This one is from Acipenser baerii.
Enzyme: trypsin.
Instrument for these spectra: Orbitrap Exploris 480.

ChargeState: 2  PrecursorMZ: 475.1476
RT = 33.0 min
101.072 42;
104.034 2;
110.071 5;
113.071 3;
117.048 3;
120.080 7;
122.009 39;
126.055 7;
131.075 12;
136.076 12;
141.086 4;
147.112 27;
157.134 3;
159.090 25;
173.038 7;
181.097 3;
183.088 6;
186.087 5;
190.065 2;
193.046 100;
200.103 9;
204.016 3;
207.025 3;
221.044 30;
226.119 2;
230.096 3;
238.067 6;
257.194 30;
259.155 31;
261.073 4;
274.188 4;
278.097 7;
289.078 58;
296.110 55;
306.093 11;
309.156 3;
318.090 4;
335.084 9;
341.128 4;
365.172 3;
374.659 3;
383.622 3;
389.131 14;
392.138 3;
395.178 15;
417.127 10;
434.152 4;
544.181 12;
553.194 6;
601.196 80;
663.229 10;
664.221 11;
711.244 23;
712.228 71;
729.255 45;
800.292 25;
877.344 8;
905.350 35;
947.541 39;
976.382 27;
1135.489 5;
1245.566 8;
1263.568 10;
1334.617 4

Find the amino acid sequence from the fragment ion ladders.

A precursor at m/z 475.1476 with charge 2+ means a neutral mass of 948.281 Da.

Starting from water plus a proton (19.018), the y series reads from the C-terminus:
y1 147.112: +128.094 = K
y2 296.110: +148.998 = C(+45.99)
y3 395.178: +99.068 = V
y5 601.196: +206.018 = possibly C(+45.99) + G (order not shown)
y6 729.255: +128.059 = Q
y7 800.292: +71.037 = A
What is left from the last y ion to MH+: 149.00 = C(+45.99)

Sequence with mass gaps: C[Methylthio]AQ<gap 206.018>VC[Methylthio]K.

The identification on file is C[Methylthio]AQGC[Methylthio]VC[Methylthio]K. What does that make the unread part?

GC[Methylthio] accounts for the 206.018 gap (calc. 206.018).
Calculated mass 948.282 Da; observed 948.281 Da.

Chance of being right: 0.99
Annotation: 193.046 a2, 601.196 y5, 712.228 y6-17, 296.110 y2, 729.255 y6, 101.072 immonium Q, 122.009 a1, 221.044 b2, 147.112 y1, 800.292 y7, 395.178 y3, 306.093 int. GC[Methylthio]V, 200.103 int. AQ, 335.084 int. QGC[Methylthio], 278.097 y2-18, 186.087 int. QG, 434.152 int. QGC[Methylthio]V, 392.138 y7-17(2+), 207.025 int. GC[Methylthio]